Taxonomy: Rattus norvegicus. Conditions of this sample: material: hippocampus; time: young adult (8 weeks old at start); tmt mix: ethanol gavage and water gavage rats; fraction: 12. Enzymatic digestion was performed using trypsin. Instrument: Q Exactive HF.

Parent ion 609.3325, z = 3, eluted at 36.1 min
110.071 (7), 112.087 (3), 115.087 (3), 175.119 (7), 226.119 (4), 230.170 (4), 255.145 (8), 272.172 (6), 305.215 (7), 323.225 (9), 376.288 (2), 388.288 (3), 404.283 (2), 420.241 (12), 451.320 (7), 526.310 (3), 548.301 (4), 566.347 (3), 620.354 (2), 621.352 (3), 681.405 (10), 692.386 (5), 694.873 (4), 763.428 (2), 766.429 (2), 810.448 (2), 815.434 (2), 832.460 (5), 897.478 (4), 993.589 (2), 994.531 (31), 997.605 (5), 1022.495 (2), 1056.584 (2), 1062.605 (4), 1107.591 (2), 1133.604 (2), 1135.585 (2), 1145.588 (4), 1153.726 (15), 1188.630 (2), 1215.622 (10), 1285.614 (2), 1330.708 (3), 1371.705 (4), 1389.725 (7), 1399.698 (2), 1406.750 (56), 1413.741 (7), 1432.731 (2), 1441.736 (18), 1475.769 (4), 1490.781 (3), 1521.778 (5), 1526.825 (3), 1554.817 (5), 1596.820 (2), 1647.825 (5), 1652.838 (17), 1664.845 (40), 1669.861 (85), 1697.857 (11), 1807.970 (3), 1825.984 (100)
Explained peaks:
* 175.119 = y1
* 272.172 = y2
* 681.405 = y6
* 810.448 = y7
* 897.478 = y8
* 994.531 = y9
* 1406.750 = y12
* 420.241 = b1
* 548.301 = b2
* 832.460 = b4
* 1145.588 = b7
* 1441.736 = b10
* 1554.817 = b11
* 255.145 = y2-NH3
* 1133.604 = y10-NH3
* 1389.725 = y12-NH3
* 694.873 = y12-H2O++
* 815.434 = b4-NH3
* 1413.741 = a10
* 1526.825 = a11
* 1825.984 = parent
* 112.087 = imm(R-NH3)
* 305.215 = whole tag
Matches:
#1 (tmtpro)-N(deam)QQRPSEAPQIPR (prob. 0.99)
Monoisotopic mass: 1824.9767 Da
Error: -0.6 ppm
Bonds covered: 9 of 12
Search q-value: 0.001
Protein's organism: Rattus norvegicus